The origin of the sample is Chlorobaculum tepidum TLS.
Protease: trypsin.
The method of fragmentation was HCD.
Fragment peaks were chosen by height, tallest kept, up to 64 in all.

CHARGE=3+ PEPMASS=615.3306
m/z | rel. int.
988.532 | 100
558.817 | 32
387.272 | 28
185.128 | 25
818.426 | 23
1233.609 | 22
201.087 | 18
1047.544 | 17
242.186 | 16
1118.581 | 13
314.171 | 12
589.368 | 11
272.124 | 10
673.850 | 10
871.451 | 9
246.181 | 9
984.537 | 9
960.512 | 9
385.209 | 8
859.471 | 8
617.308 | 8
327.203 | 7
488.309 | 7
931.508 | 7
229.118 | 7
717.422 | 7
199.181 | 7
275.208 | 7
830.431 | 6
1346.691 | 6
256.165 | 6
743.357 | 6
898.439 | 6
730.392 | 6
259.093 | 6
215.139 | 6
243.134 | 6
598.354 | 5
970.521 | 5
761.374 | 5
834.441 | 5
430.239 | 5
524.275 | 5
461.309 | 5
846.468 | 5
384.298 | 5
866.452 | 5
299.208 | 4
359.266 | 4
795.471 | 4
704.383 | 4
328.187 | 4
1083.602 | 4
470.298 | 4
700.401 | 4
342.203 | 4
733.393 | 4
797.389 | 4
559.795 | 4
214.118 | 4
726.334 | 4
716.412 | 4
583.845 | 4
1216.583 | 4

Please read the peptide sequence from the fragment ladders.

Given a precursor m/z of 615.3306 and a charge of 3+, the neutral mass equals 1842.970 Da.

y series from the C-terminal end, starting value H2O + H+ (19.018):
y2 275.208: +256.190 = a mass that would fit K + K
y4 461.309: +186.101 = maybe S + V; order not shown
y? 589.368: +128.059 = maybe Q, or A + G; order not shown
y? 717.422: +128.054 = Q
y? 846.468: +129.046 = E
y? 960.512: +114.044 = N
y? 1047.544: +87.032 = S
y? 1118.581: +71.037 = A
y? 1233.609: +115.028 = D
y? 1346.691: +113.082 = L/I
Interval from the last y ion to the full peptide (MH+): 497.29 = an unresolved gap

Reading the b ions from the N-terminus, with a proton (1.007) as the start:
b2 185.128: +184.121 = maybe A + L/I; order not shown
b3 256.165: +71.037 = A
b4 385.209: +129.044 = E

Across the two ladders, b 385.209 to the complement of y 1346.691: 113.08 = L/I

These singly charged ions give only part of the sequence: [gap 184.121]AELLDASNEQ[gap 128.059][gap 186.101][gap 256.190]. Any L could be I.

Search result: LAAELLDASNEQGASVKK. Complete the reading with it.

184.121 Da is LA, whose residues add up to 184.121.
128.059 Da is GA, whose residues add up to 128.059.
186.101 Da is SV, whose residues add up to 186.100.
256.190 Da is KK, whose residues add up to 256.190.
Whole peptide: calculated 1842.969 Da, measured 1842.970.

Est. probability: 0.99
Marked peaks: 185.13 -> b2+, 1233.61 -> y12+, 1047.54 -> y10+, 1118.58 -> y11+, 314.17 -> internal-AEL, 589.37 -> y6+, 272.12 -> internal-AAE, 673.85 -> y13++, 960.51 -> y9+, 385.21 -> b4+, 617.31 -> y12++, 717.42 -> y7+, 275.21 -> y2+, 830.43 -> y16++, 1346.69 -> y13+, 256.17 -> b3+, 730.39 -> y14++, 524.28 -> y10++, 461.31 -> y4+, 846.47 -> y8+, 700.40 -> y7-NH3+, 342.20 -> internal-LLD, 559.80 -> y11++, 1216.58 -> y12-NH3+